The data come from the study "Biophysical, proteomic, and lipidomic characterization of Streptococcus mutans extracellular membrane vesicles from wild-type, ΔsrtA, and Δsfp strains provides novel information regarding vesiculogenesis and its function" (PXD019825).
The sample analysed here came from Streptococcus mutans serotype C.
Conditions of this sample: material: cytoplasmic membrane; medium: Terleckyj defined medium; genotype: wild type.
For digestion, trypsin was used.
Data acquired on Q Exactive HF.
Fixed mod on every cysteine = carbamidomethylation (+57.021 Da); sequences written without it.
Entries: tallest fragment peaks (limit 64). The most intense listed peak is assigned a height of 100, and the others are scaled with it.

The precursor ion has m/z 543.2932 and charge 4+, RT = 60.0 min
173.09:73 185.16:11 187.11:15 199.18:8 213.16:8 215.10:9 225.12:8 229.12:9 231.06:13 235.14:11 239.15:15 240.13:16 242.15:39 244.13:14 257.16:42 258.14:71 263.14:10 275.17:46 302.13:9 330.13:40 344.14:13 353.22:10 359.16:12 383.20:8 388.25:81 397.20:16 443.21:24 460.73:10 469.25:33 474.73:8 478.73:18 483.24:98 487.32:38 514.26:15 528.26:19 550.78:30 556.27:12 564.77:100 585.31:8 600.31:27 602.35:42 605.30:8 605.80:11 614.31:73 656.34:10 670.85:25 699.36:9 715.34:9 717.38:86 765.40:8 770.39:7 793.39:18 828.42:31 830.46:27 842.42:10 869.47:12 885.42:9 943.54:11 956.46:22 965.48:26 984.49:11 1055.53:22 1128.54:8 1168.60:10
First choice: TAADNKNIHYVIIDDVIQK
Confidence: 0.99
PTMs: none | Theoretical neutral mass: 2169.1430 Da | Mass error: +0.3 ppm | Intensity explained: 75% | Bonds covered: 14 of 18 | From protein: BMP family protein (lpp, Q4U3W7) | Species: Streptococcus mutans | Observed mass: 2169.144 Da
Assignments: y2 275.17 | y3 388.25 | y4 487.32 | y5 602.35 | y6 717.38 | y7 830.46 | y8 943.54 | b2 173.09 | b3 244.13 | b4 359.16 | b7 715.34 | b8 828.42 | b9 965.48 | b9++ 483.24 | b10 1128.54 | b10++ 564.77 | b11++ 614.31 | b12++ 670.85 | b15++ 842.42 | y2-H2O 257.16 | y2-NH3 258.14 | y6-H2O 699.36 | b9-NH3++ 474.73 | b11-H2O++ 605.30 | b11-NH3++ 605.80 | int VI-CO 185.16 | int DV-CO 187.11 | int VI 213.16 | int DV 215.10 | int ID 229.12 | int DD 231.06 | int YV-CO 235.14 | int IQ 242.15 | int YV 263.14 | int DDV 330.13 | int IDD 344.14 | int IDDV 443.21